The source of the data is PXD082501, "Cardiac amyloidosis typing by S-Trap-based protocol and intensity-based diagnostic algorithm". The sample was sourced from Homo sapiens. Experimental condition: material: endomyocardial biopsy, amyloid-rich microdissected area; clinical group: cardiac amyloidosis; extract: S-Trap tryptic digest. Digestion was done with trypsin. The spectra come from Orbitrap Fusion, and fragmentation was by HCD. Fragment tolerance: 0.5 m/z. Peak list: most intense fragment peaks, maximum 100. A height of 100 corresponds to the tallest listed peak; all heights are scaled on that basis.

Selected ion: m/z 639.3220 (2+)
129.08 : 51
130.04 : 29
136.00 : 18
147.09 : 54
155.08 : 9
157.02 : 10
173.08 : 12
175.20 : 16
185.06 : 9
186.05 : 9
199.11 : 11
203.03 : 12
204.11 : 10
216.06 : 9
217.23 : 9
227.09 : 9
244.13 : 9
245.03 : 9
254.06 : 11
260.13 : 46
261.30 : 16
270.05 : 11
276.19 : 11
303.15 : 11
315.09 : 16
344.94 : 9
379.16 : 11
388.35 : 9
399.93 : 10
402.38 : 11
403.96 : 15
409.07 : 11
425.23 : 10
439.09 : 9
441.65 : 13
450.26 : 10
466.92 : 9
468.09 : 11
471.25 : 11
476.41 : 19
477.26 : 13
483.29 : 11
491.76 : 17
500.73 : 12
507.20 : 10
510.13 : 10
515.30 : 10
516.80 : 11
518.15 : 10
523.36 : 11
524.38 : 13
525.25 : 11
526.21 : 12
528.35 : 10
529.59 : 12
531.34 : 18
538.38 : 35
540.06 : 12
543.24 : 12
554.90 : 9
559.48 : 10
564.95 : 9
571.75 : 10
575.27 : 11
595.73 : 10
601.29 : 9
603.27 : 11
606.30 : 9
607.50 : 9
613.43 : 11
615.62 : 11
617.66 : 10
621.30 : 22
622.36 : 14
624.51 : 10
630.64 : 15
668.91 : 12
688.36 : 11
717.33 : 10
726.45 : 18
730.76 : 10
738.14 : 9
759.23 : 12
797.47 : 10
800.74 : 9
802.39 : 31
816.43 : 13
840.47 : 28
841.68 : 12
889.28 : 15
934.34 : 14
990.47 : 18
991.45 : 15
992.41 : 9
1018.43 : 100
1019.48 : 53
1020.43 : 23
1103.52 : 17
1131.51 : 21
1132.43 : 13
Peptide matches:
* SDQSRLDSELK	favoured, 75%
* QMNC[+57.0215]NLKELK	outside chance, 15%
More than one sequence is compatible with the scan.
Fragment matches for the first candidate: y1 +K (147.09); y2 +L (260.13); y9^2+ (538.38); b2 +SD (203.03); b7 (802.39); b9 +SE (1018.43); b10 +L (1131.51); y1-H2O (129.08); b2-H2O (185.06); a3 (303.15); b9 isotope (1019.48); b10 isotope (1132.43)